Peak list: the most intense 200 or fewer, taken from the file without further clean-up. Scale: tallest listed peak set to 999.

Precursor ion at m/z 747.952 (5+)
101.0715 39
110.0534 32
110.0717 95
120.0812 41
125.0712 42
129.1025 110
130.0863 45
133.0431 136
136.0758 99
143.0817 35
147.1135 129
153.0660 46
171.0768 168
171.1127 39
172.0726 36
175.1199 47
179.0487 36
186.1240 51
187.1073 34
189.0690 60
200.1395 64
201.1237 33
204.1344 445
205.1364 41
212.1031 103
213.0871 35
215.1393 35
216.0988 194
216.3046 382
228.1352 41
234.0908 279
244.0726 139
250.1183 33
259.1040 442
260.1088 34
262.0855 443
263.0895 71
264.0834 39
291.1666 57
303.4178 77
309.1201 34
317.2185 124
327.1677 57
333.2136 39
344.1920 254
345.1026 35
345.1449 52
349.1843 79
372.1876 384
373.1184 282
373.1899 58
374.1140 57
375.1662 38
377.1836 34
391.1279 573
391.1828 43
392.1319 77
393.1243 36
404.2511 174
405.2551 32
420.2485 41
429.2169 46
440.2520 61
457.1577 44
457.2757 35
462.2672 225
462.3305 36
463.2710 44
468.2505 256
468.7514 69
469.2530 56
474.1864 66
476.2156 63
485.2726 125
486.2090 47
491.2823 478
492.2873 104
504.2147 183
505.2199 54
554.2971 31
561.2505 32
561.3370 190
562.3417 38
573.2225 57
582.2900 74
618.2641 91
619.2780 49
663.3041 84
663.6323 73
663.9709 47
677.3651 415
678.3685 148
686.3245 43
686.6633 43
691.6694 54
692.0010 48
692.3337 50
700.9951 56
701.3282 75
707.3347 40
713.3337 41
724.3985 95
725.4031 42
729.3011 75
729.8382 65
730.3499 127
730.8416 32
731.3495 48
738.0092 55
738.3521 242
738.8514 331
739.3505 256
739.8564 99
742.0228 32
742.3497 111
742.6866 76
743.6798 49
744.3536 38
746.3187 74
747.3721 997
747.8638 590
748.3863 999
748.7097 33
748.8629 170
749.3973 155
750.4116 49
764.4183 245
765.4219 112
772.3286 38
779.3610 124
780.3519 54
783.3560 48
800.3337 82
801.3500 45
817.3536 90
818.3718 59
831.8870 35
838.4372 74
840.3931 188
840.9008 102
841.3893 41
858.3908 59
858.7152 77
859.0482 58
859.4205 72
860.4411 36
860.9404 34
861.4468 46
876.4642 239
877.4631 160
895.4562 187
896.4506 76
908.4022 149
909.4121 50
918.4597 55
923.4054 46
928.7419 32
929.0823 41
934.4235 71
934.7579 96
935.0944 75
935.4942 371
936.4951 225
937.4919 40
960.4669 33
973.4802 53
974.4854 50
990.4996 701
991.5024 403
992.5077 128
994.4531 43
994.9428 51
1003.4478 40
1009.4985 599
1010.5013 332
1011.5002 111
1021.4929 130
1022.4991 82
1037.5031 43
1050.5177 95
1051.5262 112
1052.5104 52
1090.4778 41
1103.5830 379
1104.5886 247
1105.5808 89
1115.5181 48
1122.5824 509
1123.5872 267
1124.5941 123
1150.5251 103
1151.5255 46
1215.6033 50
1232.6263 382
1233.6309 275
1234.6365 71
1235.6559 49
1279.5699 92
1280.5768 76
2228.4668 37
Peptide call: HGGYKPSDEHKTDLNPD[-18.0106]NLQGGDDLDPNYVLSSR (long shot, 20%); else HGGYKPSDEHKTDLNPDNLQGGD[-18.0106]DLDPNYVLSSR (long shot, 5%); else HGGYKPSDEHKTDLNPDNLQGGDD[-18.0106]LDPNYVLSSR (long shot, 5%)
Precursor neutral mass: 3734.724 Da
What each peak is under the best match: 101.07: Imm-Q, 110.07: Imm-H, 136.08: Imm-Y, 175.12: y1, 349.18: y3, 462.27: y4, 463.27: y4 isotope, 468.25: y8++, 468.75: y8++ isotope, 469.25: y8++ 2nd isotope, 486.21: b9++, 561.34: y5, 562.34: y5 isotope, 663.30: b18+++, 663.63: b18+++ isotope, 663.97: b18+++ 2nd isotope, 701.00: b19+++, 701.33: b19+++ isotope, 724.40: y6, 725.40: y6 isotope, 743.68: b20+++, 744.35: precursor-H2O^5, 783.36: b14++, 818.37: y15++, 831.89: b15-NH3++, 838.44: y7, 840.39: b15++, 840.90: b15++ isotope, 858.39: b24+++, 918.46: y8-NH3, 934.42: b26+++, 934.76: b26+++ isotope, 935.09: b26+++ 2nd isotope, 935.49: y8, 936.50: y8 isotope, 937.49: y8 2nd isotope, 994.45: b18++, 1050.52: y9, 1051.53: y9 isotope, 1090.48: b10-H2O

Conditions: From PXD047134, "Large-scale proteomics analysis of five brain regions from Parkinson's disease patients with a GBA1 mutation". This one is from Homo sapiens. Recorded for this sample: material: brain tissue; clinical group: idiopathic Parkinson's disease. Cleaved with trypsin. Fragment spectra were generated by HCD and measured on Q Exactive HF.